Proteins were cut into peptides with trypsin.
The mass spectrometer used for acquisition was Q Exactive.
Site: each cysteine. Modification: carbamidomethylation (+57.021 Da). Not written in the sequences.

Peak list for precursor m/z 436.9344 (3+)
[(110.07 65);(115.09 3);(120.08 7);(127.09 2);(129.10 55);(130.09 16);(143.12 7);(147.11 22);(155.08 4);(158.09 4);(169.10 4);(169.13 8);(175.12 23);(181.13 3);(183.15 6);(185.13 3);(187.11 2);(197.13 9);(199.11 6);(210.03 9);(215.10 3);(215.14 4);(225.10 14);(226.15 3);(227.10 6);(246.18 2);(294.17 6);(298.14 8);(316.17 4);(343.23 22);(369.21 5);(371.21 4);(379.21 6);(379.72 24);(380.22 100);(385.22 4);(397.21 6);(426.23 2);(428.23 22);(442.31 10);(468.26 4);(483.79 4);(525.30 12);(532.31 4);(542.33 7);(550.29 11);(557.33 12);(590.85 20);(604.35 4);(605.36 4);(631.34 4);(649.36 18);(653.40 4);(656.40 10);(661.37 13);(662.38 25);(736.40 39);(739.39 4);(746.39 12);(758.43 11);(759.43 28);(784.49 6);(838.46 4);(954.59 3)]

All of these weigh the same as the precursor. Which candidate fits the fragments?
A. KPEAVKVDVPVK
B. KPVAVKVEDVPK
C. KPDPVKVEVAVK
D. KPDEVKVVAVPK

A, sequence KPEAVKVDVPVK.

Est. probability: 99%
Ion assignments: 129.10 y1-H2O; 130.09 y1-NH3; 147.11 y1; 169.10 b3-H2O^2+; 226.15 b2; 246.18 y2; 298.14 int. PEA; 343.23 y3; 397.21 int. PEAV; 426.23 b4; 442.31 y4; 483.79 b9^2+; 525.30 b5; 532.31 b10^2+; 542.33 y10^2+; 557.33 y5; 590.85 y11^2+; 653.40 b6; 656.40 y6; 784.49 y7; 954.59 y9